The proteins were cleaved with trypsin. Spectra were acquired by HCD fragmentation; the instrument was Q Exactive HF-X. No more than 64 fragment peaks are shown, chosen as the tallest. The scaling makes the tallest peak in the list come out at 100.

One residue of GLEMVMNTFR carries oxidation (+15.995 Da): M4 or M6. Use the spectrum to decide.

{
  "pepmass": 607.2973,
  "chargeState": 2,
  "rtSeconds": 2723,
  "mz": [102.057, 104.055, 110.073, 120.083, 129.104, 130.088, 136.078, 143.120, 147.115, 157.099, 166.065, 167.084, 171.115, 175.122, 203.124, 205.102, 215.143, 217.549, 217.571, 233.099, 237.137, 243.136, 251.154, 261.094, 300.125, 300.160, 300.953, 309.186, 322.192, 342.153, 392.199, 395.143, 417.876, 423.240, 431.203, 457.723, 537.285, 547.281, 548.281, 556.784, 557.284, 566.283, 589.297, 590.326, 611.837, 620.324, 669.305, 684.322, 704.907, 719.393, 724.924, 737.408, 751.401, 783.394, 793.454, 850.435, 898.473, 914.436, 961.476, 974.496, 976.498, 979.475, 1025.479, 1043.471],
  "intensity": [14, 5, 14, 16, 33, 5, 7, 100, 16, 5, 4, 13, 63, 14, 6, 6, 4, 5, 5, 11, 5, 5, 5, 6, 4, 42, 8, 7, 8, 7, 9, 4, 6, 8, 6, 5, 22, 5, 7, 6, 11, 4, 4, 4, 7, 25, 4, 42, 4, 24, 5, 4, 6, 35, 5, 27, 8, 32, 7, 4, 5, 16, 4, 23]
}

Assigned site M6: GLEMVM[+15.9949]NTFR. The signal assigned to y6(2+) at 392.199, y5 at 684.322 and y6 at 783.394 is compatible with M6 and not with M4.

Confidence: 0.99
Peak labels: 102.057 = Imm-E; 104.055 = Imm-M; 120.083 = Imm-F; 143.120 = a2; 171.115 = b2; 175.122 = y1; 215.143 = int(LE-CO); 233.099 = int(EM-CO); 243.136 = int(LE); 261.094 = int(EM); 300.160 = b3; 322.192 = y2; 392.199 = y6(2+); 423.240 = y3; 431.203 = b4; 457.723 = y7(2+); 537.285 = y4; 620.324 = y5-CH4SO; 684.322 = y5; 719.393 = y6-CH4SO; 783.394 = y6; 850.435 = y7-CH4SO; 914.436 = y7; 979.475 = y8-CH4SO; 1043.471 = y8